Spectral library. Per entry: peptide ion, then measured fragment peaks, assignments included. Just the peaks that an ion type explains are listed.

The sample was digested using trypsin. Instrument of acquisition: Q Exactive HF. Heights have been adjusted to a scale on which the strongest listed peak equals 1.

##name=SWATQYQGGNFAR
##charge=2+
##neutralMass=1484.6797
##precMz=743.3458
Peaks
1212.571,0.52 y11
1194.555,0.06 y11-H2O
1141.532,0.54 y10
1040.488,0.39 y9
1023.459,0.16 y9-NH3
912.429,1.00 y8
895.400,0.06 y8-NH3
749.366,0.64 y7
732.338,0.16 y7-NH3
621.309,0.71 y6
564.284,0.10 y5
446.202,0.09 b4
428.190,0.11 b4-H2O
345.154,0.24 b3
301.151,0.06 internal-ATQ
283.139,0.13 internal-ATQ-H2O
274.117,0.98 b2
246.154,0.09 y2
246.123,0.83 a2
175.118,0.36 y1
159.090,0.13 imm W
136.075,0.18 imm Y
120.081,0.12 imm F
101.071,0.17 imm Q
$$$$
How sure: 99%

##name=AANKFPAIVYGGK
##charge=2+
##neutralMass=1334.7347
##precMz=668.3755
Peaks
951.529,0.43 y9
804.458,1.00 y8
700.375,0.08 b7
659.854,0.08 precursor-NH3++
544.315,0.08 internal-PAIVY
532.287,0.37 b5
523.287,0.22 y5
514.277,0.12 b5-H2O
504.292,0.08 a5
487.266,0.08 internal-NKFP
424.217,0.49 y4
385.217,0.10 b4
381.248,0.15 internal-PAIV
368.193,0.12 b4-NH3
282.180,0.20 internal-PAI
261.154,0.20 y3
257.124,0.12 b3
243.145,0.30 y3-H2O
204.134,0.14 y2
186.124,0.12 y2-H2O
147.112,0.24 y1
143.081,0.20 b2
136.075,0.27 imm Y
130.086,0.18 y1-NH3
129.102,0.84 y1-H2O
120.081,0.25 imm F
115.086,0.12 a2
$$$$
How sure: 99%

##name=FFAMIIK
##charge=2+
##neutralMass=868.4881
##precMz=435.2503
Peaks
722.423,0.07 y6
575.357,0.16 y5
504.320,0.03 y4
463.237,0.04 internal-FAMI
373.279,0.04 y3
366.180,0.03 b3
350.151,0.06 internal-FAM
316.168,0.13 internal-AMI
295.144,0.03 b2
267.148,0.19 a2
260.196,0.12 y2
242.185,0.01 y2-H2O
147.112,0.09 y1
130.086,0.05 y1-NH3
129.102,0.06 y1-H2O
120.080,1.00 imm F
104.053,0.02 imm M
$$$$
How sure: 99%